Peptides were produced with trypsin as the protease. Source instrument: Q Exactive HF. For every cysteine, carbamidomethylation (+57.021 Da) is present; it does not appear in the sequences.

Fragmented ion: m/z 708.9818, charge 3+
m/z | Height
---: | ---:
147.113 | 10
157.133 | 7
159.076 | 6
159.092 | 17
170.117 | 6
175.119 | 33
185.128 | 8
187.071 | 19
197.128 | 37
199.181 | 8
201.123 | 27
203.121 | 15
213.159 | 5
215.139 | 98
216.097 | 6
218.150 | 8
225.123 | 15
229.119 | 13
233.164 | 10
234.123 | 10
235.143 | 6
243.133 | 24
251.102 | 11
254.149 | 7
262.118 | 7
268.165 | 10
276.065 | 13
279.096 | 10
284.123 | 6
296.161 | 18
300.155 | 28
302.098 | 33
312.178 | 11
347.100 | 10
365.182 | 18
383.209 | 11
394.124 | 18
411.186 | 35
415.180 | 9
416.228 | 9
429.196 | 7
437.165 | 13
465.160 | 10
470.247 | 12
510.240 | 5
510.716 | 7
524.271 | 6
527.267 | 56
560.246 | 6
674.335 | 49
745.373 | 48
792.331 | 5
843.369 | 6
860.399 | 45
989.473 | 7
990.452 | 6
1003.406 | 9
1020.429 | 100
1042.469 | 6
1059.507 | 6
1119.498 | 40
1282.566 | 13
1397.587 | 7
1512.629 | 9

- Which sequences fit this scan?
  ELADLADDYVCDAFGSAHR
Posterior probability: 99%

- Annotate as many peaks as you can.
  int(LA-CO) (157.133), int(SA) (159.076), y1 (175.119), int(LA) (185.128), int(AD) (187.071), int(DL-CO) (201.123), a2 (215.139), int(GSA) (216.097), b2-H2O (225.123), int(DL) (229.119), b2 (243.133), int(DY-CO) (251.102), int(CD) (276.065), int(DY) (279.096), b3-H2O (296.161), int(LAD) (300.155), int(ADD) (302.098), y2 (312.178), int(CDA) (347.100), y3 (383.209), int(DDY) (394.124), b4-H2O (411.186), int(DLAD) (415.180), b4 (429.196), int(ADDY) (465.160), y4 (470.247), y5-NH3 (510.240), y9(2+) (510.716), b5-H2O (524.271), y5 (527.267), y10(2+) (560.246), y6 (674.335), y7 (745.373), y14(2+) (792.331), b8 (843.369), y8 (860.399), y9-NH3 (1003.406), y9 (1020.429), y10 (1119.498), y11 (1282.566), y12 (1397.587), y13 (1512.629)

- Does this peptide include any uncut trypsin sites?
  None present.

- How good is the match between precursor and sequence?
  Calculated m/z 708.9812 implies an error of +0.8 ppm.